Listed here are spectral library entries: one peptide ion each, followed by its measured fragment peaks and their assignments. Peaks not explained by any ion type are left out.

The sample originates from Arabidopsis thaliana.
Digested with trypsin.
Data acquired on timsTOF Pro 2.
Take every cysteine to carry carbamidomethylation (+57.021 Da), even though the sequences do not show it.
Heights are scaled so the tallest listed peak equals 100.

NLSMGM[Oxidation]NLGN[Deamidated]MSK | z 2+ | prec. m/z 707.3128
[297.1580:48.82] (b3-H2O); [446.2040:17.12] (b4); [480.2170:28.28] (y4); [537.2370:76.81] (y5); [584.7450:19.50] (y11-H2O(2+)); [593.7570:74.55] (y11(2+)); [650.3030:22.17] (y12(2+)); [698.7970:43.91] (precursor-NH3(2+));
[764.3040:27.67] (b7); [877.3930:49.41] (b8); [911.3940:47.64] (y8); [950.4070:18.16] (y9-H2O); [968.4140:48.96] (y9); [1099.4520:32.29] (y10); [1122.4960:30.07] (y11-CH4SO); [1186.4919:100.00] (y11)
Confidence: 90%